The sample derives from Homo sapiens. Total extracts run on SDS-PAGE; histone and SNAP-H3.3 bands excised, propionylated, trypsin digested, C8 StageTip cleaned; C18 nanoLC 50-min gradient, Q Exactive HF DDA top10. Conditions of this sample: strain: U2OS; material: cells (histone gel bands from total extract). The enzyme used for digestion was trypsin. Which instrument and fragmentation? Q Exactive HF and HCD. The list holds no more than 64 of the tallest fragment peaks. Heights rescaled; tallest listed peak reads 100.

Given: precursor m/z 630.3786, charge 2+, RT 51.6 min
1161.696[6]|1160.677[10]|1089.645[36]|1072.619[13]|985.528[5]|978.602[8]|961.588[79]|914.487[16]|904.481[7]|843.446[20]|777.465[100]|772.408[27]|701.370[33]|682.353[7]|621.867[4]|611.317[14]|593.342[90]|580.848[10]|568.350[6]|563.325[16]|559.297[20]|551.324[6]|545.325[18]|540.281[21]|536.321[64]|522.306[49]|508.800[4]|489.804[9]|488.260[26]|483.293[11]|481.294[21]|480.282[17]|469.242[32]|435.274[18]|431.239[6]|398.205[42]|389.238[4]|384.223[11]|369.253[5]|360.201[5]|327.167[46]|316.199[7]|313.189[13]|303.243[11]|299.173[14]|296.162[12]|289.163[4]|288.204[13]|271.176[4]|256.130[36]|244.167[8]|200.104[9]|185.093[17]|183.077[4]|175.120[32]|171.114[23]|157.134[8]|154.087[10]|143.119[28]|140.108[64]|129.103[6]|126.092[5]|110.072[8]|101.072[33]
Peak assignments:
imm(Q): 101.072
a2: 143.119
b2: 171.114
y1: 175.120
internal AQ: 200.104
a3: 271.176
y2: 288.204
b3: 299.173
internal QK[Propionyl]: 313.189
internal K[Propionyl]K[Propionyl]: 369.253
internal AQK[Propionyl]: 384.223
y6++: 389.238
y3: 435.274
y7++: 481.294
b4: 483.293
y4: 522.306
y8-H2O++: 536.321
y8++: 545.325
internal AQK[Propionyl]K[Propionyl]: 568.350
y9++: 580.848
y5: 593.342
p-NH3++: 621.867
y6: 777.465
y7: 961.588
y8-NH3: 1072.619
y8: 1089.645
y9: 1160.677
Peptide: VAQK[Propionyl]K[Propionyl]ASFLR
Posterior probability: 0.90
Molecular formula: C58H98N16O15
Calculated mass: 1258.7398 Da
Explained intensity: 55%
Bonds covered: 9 of 9
Species: Homo sapiens
Stretches of unproven order: none